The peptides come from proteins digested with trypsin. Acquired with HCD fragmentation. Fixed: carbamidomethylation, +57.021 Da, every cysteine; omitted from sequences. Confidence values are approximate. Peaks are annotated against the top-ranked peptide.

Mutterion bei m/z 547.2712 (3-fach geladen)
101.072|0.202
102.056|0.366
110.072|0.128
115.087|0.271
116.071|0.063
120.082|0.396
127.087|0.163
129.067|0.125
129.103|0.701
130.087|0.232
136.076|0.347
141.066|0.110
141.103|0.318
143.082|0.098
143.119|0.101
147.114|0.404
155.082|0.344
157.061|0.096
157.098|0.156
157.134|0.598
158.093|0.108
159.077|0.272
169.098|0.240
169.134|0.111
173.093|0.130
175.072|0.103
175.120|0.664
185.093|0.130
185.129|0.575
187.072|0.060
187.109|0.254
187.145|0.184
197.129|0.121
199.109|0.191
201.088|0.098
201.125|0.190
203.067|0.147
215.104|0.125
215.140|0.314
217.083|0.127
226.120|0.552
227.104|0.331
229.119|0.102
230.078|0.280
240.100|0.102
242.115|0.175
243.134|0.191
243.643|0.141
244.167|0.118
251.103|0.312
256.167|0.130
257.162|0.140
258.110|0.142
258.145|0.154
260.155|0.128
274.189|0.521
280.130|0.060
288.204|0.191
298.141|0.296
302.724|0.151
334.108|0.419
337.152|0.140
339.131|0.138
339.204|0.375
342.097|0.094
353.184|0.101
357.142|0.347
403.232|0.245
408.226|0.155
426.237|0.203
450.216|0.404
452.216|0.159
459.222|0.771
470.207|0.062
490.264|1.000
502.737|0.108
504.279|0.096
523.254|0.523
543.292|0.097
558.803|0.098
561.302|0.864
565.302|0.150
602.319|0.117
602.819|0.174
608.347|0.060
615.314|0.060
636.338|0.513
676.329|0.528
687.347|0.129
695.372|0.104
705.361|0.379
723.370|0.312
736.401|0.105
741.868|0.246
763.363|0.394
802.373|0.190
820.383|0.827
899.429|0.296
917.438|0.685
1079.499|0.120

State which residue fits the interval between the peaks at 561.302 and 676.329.
The difference is 115.027, which corresponds to aspartate (D), residue mass 115.027.

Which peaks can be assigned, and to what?
175.12 -> y1, 274.19 -> y2, 403.23 -> y3, 490.26 -> y4, 561.30 -> y5, 676.33 -> y6, 763.36 -> y7, 820.38 -> y8, 917.44 -> y9, 459.22 -> y9^2, 502.74 -> y10^2, 169.10 -> b2, 298.14 -> b3, 523.25 -> b5, 636.34 -> b6, 723.37 -> b7, 1079.50 -> b11, 158.09 -> y1-NH3, 257.16 -> y2-NH3, 543.29 -> y5-H2O, 802.37 -> y8-H2O, 899.43 -> y9-H2O, 450.22 -> y9-H2O^2, 280.13 -> b3-H2O, 705.36 -> b7-H2O, 141.10 -> a2, 608.35 -> a6, 695.37 -> a7, 127.09 -> PG-CO internal, 141.07 -> AS-H2O internal, 155.08 -> PG internal, 157.10 -> SP-CO internal, 159.08 -> AS internal, 175.07 -> SD-CO internal, 185.09 -> SP internal, 187.07 -> DA internal, 199.11 -> PE-CO internal, 201.13 -> LS internal, 203.07 -> SD internal, 217.08 -> SE internal, 226.12 -> PQ internal, 227.10 -> PE internal, 229.12 -> EV internal, 242.12 -> SPG internal, 339.20 -> PQL internal, 357.14 -> PGSD internal, 426.24 -> PQLS internal, 452.22 -> PEPQ internal, 565.30 -> PEPQL internal, 101.07 -> Imm-Q, 102.06 -> Imm-E

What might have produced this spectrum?
APEPQLSPGSDASEVR
How sure: 99%
Runners-up: -

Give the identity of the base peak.
What appears at m/z 490.264 is y4, namely the last 4 residues (SEVR), charge 1+.